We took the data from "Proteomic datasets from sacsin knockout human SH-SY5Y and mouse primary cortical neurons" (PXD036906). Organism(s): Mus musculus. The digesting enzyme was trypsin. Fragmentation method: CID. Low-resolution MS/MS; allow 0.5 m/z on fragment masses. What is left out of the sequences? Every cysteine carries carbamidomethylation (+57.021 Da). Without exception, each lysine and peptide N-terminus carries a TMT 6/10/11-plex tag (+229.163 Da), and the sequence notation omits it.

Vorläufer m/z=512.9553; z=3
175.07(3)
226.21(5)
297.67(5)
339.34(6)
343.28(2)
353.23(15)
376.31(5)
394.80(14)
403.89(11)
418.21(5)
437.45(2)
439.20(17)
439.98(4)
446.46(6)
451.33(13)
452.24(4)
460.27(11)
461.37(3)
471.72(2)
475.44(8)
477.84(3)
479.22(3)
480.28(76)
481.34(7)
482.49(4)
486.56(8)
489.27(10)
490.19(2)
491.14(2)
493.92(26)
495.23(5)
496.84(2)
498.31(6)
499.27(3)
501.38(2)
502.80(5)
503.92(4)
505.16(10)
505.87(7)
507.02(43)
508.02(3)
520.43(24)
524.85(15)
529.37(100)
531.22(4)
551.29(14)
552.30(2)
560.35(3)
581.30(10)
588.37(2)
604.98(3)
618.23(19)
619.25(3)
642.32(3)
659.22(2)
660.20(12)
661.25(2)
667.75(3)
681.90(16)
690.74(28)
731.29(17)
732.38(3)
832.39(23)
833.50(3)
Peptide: VMAEAFQSLRR
Posterior probability: 0.98
Modifications: only the fixed ones | Formula: C64[13C]4H114N19[15N]O18S | Theoretical neutral mass: 1535.8445 Da | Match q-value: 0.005 | Protein: Glutamate receptor 1 (Gria1, P23818) | Location: 299-309 | Observed mass: 1535.844 Da
What each peak is: 175.07 (y1), 394.80 (y6-18(2+)), 403.89 (y6(2+)), 439.20 (y7(2+)), 460.27 (b2), 461.37 (b2+i), 507.02 (parent-18(3+)), 659.22 (y5), 660.20 (b4), 661.25 (b4+i), 681.90 (b10(2+)), 731.29 (b5), 732.38 (b5+i)